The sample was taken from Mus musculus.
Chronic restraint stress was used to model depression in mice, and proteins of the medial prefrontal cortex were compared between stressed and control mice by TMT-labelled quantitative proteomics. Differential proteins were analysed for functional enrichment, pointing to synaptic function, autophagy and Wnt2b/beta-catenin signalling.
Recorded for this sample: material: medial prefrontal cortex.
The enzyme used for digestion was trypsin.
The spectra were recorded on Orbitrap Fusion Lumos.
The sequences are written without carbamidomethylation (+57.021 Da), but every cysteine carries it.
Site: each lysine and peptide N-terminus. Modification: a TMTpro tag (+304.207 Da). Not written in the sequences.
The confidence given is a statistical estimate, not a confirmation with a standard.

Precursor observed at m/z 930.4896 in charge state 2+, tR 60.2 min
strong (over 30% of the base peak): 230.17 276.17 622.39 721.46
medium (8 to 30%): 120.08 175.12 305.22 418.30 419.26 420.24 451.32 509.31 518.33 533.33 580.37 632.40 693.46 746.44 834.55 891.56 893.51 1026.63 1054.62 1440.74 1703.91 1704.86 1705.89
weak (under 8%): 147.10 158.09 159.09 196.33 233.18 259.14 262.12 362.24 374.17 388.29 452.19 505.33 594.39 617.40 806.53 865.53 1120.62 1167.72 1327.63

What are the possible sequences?
DLVNFINMFADTR
Match confidence: 99%

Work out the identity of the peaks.
imm. F: 120.08
y1-NH3+: 158.09
y1+: 175.12
y2-NH3+: 259.14
NF internal: 262.12
y2+: 276.17
intact tag: 305.22
y3-NH3+: 374.17
b1+: 420.24
a2+: 505.33
b2+: 533.33
b3+: 632.40
b4+: 746.44
b5+: 893.51
b7+: 1120.62
y11+: 1327.63
y12+: 1440.74